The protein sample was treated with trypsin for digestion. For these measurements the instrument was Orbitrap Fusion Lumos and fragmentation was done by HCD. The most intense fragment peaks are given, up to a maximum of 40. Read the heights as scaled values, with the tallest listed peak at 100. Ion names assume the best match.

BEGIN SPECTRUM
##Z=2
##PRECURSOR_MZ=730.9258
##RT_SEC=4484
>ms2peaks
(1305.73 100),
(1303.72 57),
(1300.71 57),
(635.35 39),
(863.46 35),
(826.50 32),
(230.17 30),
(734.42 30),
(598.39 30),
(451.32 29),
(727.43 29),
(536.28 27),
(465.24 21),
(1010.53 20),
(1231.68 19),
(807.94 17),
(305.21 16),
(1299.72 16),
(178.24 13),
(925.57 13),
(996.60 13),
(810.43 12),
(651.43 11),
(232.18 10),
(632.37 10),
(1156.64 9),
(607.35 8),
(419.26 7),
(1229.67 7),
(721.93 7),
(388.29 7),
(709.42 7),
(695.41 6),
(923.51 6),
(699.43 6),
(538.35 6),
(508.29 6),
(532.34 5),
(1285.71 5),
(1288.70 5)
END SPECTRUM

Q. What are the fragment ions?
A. intact tag (305.21) | y1 (451.32) | b1 (465.24) | a2 (508.29) | b2 (536.28) | y2 (598.39) | a3 (607.35) | b3 (635.35) | y3-H2O (709.42) | y3 (727.43) | b4 (734.42) | y4 (826.50) | b5 (863.46) | y5 (925.57) | y6 (996.60) | b6 (1010.53)

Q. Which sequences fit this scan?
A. [TMTpro]-C[Carbamidomethyl]AVVEFK[TMTpro], probability 0.99

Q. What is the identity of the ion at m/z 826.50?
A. m/z 826.50 is due to y4, that is, the last 4 residues (VEFK), charge 1+.